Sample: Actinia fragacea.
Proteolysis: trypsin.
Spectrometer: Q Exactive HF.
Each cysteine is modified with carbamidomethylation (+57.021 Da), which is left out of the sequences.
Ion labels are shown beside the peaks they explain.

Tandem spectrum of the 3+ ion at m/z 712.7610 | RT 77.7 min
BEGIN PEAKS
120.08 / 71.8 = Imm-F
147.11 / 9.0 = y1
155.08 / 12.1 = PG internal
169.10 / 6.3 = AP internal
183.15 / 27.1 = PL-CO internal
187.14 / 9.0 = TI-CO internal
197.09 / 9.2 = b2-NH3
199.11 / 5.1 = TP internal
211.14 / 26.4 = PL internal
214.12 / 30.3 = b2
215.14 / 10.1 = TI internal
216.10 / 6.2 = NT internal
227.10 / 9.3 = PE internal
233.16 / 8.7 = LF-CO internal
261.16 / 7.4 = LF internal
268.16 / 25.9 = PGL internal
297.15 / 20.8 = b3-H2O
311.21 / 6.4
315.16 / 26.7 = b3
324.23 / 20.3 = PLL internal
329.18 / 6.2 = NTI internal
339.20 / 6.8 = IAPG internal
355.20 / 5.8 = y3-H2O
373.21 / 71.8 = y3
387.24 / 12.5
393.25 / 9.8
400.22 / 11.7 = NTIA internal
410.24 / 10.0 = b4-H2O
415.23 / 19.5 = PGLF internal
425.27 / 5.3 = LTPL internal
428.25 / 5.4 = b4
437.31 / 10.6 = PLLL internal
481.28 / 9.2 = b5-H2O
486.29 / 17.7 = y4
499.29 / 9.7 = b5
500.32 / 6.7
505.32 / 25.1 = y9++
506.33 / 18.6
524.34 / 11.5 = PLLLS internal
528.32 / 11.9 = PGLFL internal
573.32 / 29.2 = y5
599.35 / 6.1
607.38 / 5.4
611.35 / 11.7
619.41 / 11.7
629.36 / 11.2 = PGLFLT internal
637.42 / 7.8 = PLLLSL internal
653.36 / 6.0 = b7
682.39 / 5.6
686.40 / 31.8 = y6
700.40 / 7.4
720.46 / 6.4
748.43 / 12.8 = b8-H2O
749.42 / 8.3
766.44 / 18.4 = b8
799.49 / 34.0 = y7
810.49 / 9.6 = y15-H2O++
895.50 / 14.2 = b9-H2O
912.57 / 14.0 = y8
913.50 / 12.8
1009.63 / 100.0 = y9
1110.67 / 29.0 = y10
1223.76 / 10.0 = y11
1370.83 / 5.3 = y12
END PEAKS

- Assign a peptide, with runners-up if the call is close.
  {"VNTIAPGLFLTPLLLSLPEK": 0.99}

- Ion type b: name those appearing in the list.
  b2, b3, b4, b5, b7 and b8.

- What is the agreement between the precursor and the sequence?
  Calculated m/z 712.7608 implies an error of +0.3 ppm.

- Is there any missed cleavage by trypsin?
  No missed cleavages.

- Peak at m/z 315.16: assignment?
  The signal at m/z 315.16 corresponds to b3, namely the first 3 residues (VNT), charge 1+.